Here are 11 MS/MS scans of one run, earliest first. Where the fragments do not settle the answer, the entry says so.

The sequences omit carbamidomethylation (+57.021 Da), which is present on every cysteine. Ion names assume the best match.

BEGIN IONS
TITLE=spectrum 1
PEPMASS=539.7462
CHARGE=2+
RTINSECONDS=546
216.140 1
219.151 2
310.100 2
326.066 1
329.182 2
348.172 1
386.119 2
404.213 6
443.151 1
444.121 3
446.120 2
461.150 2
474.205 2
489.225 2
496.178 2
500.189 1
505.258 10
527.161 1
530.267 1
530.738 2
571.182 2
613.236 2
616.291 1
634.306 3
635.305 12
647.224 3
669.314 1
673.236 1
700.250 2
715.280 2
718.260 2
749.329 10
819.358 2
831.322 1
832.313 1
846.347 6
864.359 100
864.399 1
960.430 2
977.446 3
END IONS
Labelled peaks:
m/z 329.182: y3-H2O
m/z 404.213: y4
m/z 461.150: internal-DDET
m/z 489.225: y9^2
m/z 505.258: y5
m/z 530.738: p-H2O^2
m/z 616.291: y6-H2O
m/z 634.306: y6
m/z 749.329: y7
m/z 846.347: y8-H2O
m/z 864.359: y8
m/z 960.430: y9-NH3
m/z 977.446: y9
Rank 1: TIDDETGEAK
P(correct): 99%
Mass error: -4.4 ppm | Residues whose order the peaks leave open: G7-K10

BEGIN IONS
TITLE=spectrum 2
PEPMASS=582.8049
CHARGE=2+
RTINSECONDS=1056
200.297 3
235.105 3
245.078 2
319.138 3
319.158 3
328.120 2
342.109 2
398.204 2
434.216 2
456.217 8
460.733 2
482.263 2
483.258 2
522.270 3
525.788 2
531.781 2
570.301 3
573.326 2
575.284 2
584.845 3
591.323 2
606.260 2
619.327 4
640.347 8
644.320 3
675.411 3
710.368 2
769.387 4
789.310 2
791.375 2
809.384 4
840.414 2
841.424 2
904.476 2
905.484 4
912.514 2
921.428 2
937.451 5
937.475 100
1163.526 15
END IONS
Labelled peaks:
m/z 319.158: y3
m/z 456.217: y4
m/z 460.733: y9-NH3^2
m/z 482.263: internal-PAEAI
m/z 525.788: y10^2
m/z 640.347: y6
m/z 769.387: y7
m/z 840.414: y8
m/z 841.424: y8 isotope
m/z 937.475: y9
Rank 1: NIPAEAIHGDK
P(correct): 99%
Mass error: +1.5 ppm | Taxon: Flavobacterium johnsoniae | Residues whose order the peaks leave open: A6-I7, G9-K11

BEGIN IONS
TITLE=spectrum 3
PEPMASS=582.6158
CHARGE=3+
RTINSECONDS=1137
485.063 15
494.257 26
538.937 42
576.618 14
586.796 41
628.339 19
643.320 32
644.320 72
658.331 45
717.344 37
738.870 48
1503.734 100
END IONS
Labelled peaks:
m/z 576.618: p-H2O^3
m/z 628.339: y5
m/z 643.320: y11^2
m/z 1503.734: y13
Rank 1: GGQAFNGQDSRPENIR
P(correct): 60%

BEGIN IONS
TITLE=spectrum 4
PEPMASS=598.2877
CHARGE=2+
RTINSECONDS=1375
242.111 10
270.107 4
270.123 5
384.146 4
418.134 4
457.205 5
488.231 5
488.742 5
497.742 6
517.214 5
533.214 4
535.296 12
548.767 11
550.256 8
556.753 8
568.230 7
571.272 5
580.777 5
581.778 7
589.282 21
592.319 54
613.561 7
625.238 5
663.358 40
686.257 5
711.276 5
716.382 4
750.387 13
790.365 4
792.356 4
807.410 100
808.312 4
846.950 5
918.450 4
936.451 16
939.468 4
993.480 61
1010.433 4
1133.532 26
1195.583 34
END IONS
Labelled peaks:
m/z 242.111: b3-H2O
m/z 488.231: y10-H2O^2
m/z 533.214: b6
m/z 535.296: y4
m/z 589.282: p-H2O^2
m/z 592.319: y5
m/z 663.358: y6
m/z 750.387: y7
m/z 807.410: y8
m/z 918.450: y9-H2O
m/z 936.451: y9
m/z 993.480: y10
Rank 1: TTGEGSAGFNVR
P(correct): 99%
Mass error: -1.7 ppm | Taxon: Flavobacterium johnsoniae | Residues whose order the peaks leave open: F9-R12

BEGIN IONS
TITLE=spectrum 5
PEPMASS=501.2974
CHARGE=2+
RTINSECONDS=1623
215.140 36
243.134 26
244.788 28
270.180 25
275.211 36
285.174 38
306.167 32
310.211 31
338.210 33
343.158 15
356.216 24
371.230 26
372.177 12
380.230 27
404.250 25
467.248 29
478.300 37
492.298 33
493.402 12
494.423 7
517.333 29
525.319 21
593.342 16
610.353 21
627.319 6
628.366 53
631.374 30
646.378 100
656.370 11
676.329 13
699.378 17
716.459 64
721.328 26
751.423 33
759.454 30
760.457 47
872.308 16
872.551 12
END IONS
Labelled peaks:
m/z 215.140: a2
m/z 243.134: b2
m/z 275.211: y2
m/z 338.210: b3-H2O
m/z 356.216: b3
m/z 371.230: y6-H2O^2
m/z 372.177: internal-ELE
m/z 380.230: y6^2
m/z 404.250: y3
m/z 467.248: b4-H2O
m/z 492.298: p-H2O^2
m/z 517.333: y4
m/z 628.366: y5-H2O
m/z 646.378: y5
m/z 759.454: y6
m/z 872.551: y7
Rank 1: EIIELEKK
P(correct): 99%
Mass error: -0.2 ppm | Residues whose order the peaks leave open: none

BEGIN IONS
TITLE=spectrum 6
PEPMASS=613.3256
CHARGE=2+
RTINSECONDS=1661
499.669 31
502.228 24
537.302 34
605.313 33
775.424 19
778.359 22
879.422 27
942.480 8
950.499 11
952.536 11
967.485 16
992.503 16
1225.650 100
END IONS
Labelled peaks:
m/z 502.228: b4
m/z 778.359: b6
m/z 879.422: b7
m/z 950.499: y8-H2O
m/z 992.503: b8
m/z 1225.650: p
Rank 1: TRDELYTLSK
P(correct): 90%
Mass error: +1.3 ppm | Taxon: Flavobacterium johnsoniae | Residues whose order the peaks leave open: T1-E4, L5-Y6, S9-K10

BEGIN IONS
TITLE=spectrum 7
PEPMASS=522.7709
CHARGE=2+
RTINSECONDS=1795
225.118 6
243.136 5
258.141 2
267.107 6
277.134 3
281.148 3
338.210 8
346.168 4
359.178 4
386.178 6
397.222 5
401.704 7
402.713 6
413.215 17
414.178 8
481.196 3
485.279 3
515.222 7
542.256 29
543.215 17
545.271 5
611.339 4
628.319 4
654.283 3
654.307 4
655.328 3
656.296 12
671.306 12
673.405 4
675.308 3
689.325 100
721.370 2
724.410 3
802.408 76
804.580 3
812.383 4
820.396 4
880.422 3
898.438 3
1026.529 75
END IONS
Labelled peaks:
m/z 243.136: b2
m/z 258.141: y2-H2O
m/z 267.107: internal-EH
m/z 338.210: b3-H2O
m/z 401.704: y6^2
m/z 413.215: y3
m/z 414.178: internal-FEH
m/z 485.279: b4-H2O
m/z 542.256: y4
m/z 671.306: y5-H2O
m/z 689.325: y5
m/z 802.408: y6
m/z 880.422: b7-H2O
m/z 898.438: b7
Rank 1: ELIFEHEK
P(correct): 99%
Mass error: -1.4 ppm | Taxon: Flavobacterium johnsoniae | Residues whose order the peaks leave open: E1-L2, H6-E7

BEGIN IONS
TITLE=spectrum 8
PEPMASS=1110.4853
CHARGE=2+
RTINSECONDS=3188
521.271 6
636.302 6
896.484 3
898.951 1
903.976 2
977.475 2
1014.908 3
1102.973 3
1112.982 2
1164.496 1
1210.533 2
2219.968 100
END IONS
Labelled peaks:
m/z 521.271: y4
m/z 636.302: y5
m/z 2219.968: p
Rank 1: DISSDGISEVHCHFDPYNK
P(correct): 60%

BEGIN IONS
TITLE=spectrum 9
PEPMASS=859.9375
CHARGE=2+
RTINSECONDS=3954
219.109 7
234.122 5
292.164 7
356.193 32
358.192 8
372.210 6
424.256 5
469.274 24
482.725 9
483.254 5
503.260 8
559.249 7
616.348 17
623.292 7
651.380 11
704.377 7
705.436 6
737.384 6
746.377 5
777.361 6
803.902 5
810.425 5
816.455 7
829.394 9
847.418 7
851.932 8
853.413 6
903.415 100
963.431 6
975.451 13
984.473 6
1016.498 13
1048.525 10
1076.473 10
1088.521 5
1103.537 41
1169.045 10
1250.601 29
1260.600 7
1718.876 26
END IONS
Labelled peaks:
m/z 356.193: b3
m/z 469.274: b4
m/z 503.260: internal-NQIF
m/z 616.348: b5
m/z 746.377: y15^2
m/z 816.455: b7
m/z 903.415: y10
m/z 1016.498: y11
m/z 1103.537: y12
m/z 1250.601: y13
m/z 1718.876: p
Rank 1: INQIFSIGGDQDLGGGK
P(correct): 90%
Mass error: -1.8 ppm | Residues whose order the peaks leave open: I1-N2, G8-K17

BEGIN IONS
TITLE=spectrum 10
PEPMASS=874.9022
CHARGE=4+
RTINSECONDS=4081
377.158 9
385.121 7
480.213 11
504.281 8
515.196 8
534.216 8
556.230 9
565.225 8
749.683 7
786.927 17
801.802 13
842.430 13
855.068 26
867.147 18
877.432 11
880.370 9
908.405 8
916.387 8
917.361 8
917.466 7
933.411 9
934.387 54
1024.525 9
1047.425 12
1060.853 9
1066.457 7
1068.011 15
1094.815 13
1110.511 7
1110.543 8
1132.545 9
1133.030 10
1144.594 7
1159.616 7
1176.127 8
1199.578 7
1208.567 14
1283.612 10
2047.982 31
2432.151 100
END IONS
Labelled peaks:
m/z 480.213: b4
m/z 504.281: y4
m/z 515.196: internal-GYYM
m/z 534.216: b5-NH3
m/z 855.068: y23^3
m/z 916.387: b8-H2O
m/z 917.361: b8-NH3
m/z 934.387: b8
m/z 1047.425: b9-H2O
m/z 1068.011: y19^2
m/z 1132.545: y20^2
m/z 2047.982: y18
m/z 2432.151: y22
Rank 1: TNYTAGYYMPAESTDFNAVEQHGFANIDNKK
P(correct): 60%

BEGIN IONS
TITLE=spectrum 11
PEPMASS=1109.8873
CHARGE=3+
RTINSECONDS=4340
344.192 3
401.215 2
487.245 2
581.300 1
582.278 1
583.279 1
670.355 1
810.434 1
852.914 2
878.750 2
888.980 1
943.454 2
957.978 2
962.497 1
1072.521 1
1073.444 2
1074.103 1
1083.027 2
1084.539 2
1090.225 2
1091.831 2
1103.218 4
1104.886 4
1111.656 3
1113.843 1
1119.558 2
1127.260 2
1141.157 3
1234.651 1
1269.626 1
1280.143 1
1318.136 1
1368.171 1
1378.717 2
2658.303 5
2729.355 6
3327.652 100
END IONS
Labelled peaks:
m/z 581.300: b7-H2O
m/z 670.355: b8
m/z 943.454: b11
m/z 1083.027: b22^2
m/z 1234.651: y11
m/z 2658.303: y24
m/z 2729.355: y25
m/z 3327.652: p
Rank 1: SGNLGGLATGDPTYTFQKPTSAPYTIDQLASR
P(correct): 60%

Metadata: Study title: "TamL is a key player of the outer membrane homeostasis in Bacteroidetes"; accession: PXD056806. Sample species: Flavobacterium johnsoniae. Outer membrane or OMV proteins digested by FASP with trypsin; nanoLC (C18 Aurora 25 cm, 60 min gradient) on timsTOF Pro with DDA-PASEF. Sample conditions: medium: CYE medium. Enzyme used for proteolysis: trypsin. The data come from timsTOF Pro.